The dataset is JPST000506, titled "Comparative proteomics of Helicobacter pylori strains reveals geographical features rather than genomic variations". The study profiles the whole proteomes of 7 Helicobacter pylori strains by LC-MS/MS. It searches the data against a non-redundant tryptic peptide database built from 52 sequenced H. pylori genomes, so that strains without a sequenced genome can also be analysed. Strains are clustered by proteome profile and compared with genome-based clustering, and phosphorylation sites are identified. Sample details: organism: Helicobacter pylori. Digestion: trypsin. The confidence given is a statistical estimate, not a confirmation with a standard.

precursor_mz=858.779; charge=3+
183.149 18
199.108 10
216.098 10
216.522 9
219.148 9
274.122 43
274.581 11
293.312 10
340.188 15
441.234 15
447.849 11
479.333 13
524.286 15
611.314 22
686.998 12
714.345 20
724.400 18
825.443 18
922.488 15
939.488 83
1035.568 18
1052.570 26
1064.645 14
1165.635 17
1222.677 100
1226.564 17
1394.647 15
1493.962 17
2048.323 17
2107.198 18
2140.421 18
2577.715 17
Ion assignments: 524.286: y4; 611.314: y5 +S; 724.400: y6 +L; 825.443: y7 +T; 939.488: y8 +N; 1052.570: y9 +I; 1222.677: y11 +GL; 274.122: b2 +IC[+57.0215]; 714.345: b6; 922.488: y17-NH3++; 199.108: int TP; 216.098: int NT; 340.188: int PIE; 441.234: int PIET
Suggested sequence: IC[+57.0215]PIETPEGQNIGLINTLSTFTR 45% or IC[+57.0215]PIETPEGQNIGLLNTLSTFTR 45%
Mass alone cannot separate the I and L versions.
Measured neutral mass: 2573.315 Da